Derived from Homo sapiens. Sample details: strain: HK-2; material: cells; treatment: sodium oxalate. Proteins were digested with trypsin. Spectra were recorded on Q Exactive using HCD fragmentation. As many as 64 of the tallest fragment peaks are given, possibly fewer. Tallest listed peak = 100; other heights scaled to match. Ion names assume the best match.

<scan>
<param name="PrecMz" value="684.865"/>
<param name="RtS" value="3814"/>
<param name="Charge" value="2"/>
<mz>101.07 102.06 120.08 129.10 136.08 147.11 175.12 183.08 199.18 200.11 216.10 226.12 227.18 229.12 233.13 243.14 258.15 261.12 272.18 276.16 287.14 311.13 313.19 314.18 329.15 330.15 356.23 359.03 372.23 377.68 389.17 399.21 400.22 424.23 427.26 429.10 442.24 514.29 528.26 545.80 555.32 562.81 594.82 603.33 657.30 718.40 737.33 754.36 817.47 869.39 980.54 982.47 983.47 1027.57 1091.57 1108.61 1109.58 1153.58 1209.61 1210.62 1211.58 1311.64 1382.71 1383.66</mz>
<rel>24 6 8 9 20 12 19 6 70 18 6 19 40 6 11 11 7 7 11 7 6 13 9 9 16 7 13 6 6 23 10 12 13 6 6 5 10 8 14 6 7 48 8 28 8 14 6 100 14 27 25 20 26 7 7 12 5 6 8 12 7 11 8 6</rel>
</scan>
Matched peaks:
m/z 147.11: y1 +K
m/z 276.16: y2 +E
m/z 718.40: y6
m/z 817.47: y7 +V
m/z 980.54: y8 +Y
m/z 1108.61: y9 +Q
m/z 603.33: y10++ +P
m/z 261.12: b2 +YP
m/z 129.10: y1-H2O
m/z 258.15: y2-H2O
m/z 1091.57: y9-NH3
m/z 545.80: y9-H2O++
m/z 594.82: y10-NH3++
m/z 233.13: a2
m/z 101.07: imm. Q
m/z 102.06: imm. E
m/z 136.08: imm. Y
Proposed peptides:
#1 YPQYVSEILEK (secure)
Modified residues: none; Elemental formula: C64H97N13O20; Matched intensity: 23%; Bond coverage: 7 of 10; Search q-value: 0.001; Protein match: Leucine-rich PPR motif-containing protein, mitochondrial (LRPPRC, P42704); Species: Homo sapiens; Precursor neutral mass: 1367.715 Da; Peptide ends: one end was not made by the enzyme